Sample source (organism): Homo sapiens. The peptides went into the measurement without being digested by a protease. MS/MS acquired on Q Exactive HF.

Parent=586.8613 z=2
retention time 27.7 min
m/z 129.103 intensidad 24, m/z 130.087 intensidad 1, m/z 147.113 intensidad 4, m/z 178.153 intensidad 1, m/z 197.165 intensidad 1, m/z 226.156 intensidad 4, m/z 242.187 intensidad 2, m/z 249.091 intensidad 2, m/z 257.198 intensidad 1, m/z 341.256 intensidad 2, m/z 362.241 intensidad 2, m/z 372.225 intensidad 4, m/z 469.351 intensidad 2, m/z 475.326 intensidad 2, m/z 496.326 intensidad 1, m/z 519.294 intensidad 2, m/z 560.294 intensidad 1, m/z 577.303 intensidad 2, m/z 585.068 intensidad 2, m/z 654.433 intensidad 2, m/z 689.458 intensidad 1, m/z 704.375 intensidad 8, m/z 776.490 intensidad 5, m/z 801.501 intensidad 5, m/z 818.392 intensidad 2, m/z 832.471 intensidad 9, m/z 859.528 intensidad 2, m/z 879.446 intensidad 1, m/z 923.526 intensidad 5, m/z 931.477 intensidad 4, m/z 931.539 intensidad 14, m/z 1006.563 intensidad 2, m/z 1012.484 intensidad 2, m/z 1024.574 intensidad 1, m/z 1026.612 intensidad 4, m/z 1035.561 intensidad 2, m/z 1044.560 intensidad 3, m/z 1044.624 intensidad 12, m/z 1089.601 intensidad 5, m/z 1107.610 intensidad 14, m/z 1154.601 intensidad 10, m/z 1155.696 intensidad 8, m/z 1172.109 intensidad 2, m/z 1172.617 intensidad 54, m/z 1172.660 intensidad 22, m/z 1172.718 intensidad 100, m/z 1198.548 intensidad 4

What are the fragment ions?
147.113 (y1), 372.225 (y3), 519.294 (y4), 704.375 (y6), 832.471 (y7), 931.539 (y8), 1044.624 (y9), 242.187 (b2), 341.256 (b3), 469.351 (b4), 654.433 (b6), 801.501 (b7), 1026.612 (b9), 129.103 (y1-H2O), 130.087 (y1-NH3), 1172.718 (precursor)

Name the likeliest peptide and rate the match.
KLVKGQFPQK
Estimated confidence: 99%
Runners-up: none found

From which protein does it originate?
Protein TASOR 2 (TASOR2, Q5VWN6), residues 389 to 398.

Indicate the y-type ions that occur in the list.
y1, y3, y4, y6, y7, y8 and y9.

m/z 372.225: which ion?
m/z 372.225, ion y3, the last 3 residues (PQK), charge 1+.